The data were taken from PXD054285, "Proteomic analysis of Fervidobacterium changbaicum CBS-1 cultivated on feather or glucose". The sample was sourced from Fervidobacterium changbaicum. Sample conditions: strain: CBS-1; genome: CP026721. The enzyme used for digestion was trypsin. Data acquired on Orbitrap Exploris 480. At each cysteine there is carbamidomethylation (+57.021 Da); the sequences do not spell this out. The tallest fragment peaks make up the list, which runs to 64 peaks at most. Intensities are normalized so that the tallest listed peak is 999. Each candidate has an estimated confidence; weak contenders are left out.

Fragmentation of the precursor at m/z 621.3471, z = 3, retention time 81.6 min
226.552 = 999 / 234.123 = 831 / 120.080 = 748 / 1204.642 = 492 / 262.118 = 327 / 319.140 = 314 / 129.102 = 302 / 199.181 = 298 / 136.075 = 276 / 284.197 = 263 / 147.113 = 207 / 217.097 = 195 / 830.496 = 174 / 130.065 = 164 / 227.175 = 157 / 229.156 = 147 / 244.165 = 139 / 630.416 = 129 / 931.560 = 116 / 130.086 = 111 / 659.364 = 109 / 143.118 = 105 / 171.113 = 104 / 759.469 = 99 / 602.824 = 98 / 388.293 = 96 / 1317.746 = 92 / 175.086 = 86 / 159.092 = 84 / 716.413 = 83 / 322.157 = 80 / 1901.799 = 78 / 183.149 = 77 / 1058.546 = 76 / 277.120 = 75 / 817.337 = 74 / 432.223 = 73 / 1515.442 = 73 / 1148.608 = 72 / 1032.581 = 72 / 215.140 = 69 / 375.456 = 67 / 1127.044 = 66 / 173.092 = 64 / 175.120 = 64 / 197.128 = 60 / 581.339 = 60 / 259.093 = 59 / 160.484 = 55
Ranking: {"NFGLLIGDTTAEEIKIK": 0.99}
PTMs: none
Matched intensity: 63%
Cleavages seen: 12 of 16
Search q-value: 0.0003
Precursor neutral mass: 1861.019 Da
Stretches of unproven order: N1-F2, G7-D8, E13-I14, K15-I16
Labelled peaks: a(2) 234.123; imm F 120.080; y(11) 1204.642; b(2) 262.118; b(3) 319.140; y(1)-H2O 129.102; LL-CO internal 199.181; GLL internal 284.197; y(1) 147.113; y(7) 830.496; LL internal 227.175; y(5) 630.416; y(8) 931.560; y(1)-NH3 130.086; y(12)++ 659.364; GL-CO internal 143.118; GL internal 171.113; y(6) 759.469; y(11)++ 602.824; y(3) 388.293; y(12) 1317.746; b(4) 432.223; y(9) 1032.581; TA internal 173.092; EE internal 259.093